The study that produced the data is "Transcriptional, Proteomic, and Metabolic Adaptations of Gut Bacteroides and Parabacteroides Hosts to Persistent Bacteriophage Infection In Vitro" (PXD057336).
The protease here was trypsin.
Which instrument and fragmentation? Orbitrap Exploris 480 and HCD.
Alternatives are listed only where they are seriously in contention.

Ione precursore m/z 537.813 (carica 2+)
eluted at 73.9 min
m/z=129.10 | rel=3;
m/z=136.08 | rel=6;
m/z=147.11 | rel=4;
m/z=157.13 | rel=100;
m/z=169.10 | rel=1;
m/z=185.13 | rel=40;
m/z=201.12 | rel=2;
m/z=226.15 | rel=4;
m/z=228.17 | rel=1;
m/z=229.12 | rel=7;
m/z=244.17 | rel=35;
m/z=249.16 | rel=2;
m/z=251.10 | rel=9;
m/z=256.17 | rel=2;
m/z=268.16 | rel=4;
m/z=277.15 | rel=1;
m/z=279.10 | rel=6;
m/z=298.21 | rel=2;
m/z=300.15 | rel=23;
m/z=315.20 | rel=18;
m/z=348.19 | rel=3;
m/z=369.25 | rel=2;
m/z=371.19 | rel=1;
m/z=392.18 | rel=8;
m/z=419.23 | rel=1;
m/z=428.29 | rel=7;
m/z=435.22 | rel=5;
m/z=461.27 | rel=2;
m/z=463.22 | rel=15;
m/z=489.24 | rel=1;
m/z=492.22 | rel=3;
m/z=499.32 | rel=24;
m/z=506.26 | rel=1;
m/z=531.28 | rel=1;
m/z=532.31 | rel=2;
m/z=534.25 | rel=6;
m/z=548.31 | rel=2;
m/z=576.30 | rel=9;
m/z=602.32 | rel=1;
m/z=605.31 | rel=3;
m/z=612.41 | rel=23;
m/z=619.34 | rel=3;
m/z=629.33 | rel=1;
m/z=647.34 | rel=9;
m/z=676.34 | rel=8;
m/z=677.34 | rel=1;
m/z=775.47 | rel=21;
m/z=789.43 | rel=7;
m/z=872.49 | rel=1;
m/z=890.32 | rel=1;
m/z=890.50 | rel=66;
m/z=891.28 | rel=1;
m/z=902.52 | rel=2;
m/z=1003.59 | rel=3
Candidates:
* ALDYIALAPK, probability 99%
Modifications: none
From protein: Uncharacterized protein (DWX27_04365, A0A412PGV5)
Species: Bacteroides intestinalis
Order taken from the database: none
Peak assignments:
- 147.11: y1
- 244.17: y2
- 315.20: y3
- 428.29: y4
- 499.32: y5
- 612.41: y6
- 775.47: y7
- 890.50: y8
- 1003.59: y9
- 185.13: b2
- 300.15: b3
- 463.22: b4
- 576.30: b5
- 647.34: b6
- 129.10: y1-H2O
- 226.15: y2-H2O
- 872.49: y8-H2O
- 629.33: b6-H2O
- 157.13: a2
- 435.22: a4
- 548.31: a5
- 619.34: a6
- 169.10: internal AP
- 201.12: internal LD-CO
- 229.12: internal LD
- 249.16: internal YI-CO
- 251.10: internal DY-CO
- 256.17: internal ALA
- 277.15: internal YI
- 279.10: internal DY
- 298.21: internal IAL
- 348.19: internal YIA
- 369.25: internal IALA
- 392.18: internal LDY
- 461.27: internal YIAL
- 136.08: immonium Y